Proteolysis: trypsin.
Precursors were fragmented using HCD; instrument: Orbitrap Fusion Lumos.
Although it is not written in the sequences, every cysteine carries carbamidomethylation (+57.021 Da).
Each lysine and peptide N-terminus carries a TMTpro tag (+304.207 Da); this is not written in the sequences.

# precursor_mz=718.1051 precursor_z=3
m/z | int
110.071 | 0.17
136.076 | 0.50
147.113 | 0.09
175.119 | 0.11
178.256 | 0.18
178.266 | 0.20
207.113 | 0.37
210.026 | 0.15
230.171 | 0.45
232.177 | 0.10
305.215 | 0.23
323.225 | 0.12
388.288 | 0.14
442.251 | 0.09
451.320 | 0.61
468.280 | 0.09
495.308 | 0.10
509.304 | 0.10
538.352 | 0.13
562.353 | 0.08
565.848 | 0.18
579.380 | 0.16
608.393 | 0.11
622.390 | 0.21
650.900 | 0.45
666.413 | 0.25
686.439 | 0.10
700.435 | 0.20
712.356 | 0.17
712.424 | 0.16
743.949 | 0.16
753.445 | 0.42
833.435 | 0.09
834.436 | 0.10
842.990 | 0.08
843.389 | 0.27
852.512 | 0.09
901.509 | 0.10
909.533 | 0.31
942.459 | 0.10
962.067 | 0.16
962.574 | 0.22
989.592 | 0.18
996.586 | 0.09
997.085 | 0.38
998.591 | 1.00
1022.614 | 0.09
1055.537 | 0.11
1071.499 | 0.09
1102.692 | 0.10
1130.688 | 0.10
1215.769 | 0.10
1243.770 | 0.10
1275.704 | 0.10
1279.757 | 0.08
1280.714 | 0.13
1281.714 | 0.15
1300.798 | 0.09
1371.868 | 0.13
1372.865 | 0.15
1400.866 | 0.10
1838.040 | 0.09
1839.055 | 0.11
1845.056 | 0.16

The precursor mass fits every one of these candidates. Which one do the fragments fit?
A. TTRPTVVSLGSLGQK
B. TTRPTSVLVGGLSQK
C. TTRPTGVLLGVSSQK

It's C: TTRPTGVLLGVSSQK. Matching the b and y ions to the spectrum gives 2 for A, 4 for B and 16 for C.

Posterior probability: 0.99
Fragment annotation: 305.215 (cleaved tag); 451.320 (y(1)); 468.280 (int. PTGVL); 509.304 (b(7)++); 562.353 (y(2)-NH3); 565.848 (b(8)++); 579.380 (y(2)); 622.390 (b(9)++); 650.900 (b(10)++); 666.413 (y(3)); 700.435 (b(11)++); 712.424 (precursor-NH3+++); 743.949 (b(12)++); 753.445 (y(4)); 842.990 (b(14)-NH3++); 852.512 (y(5)); 901.509 (b(6)-NH3); 909.533 (y(6)); 1022.614 (y(7)); 1102.692 (a(8)); 1130.688 (b(8)); 1215.769 (a(9)); 1243.770 (b(9)); 1300.798 (b(10))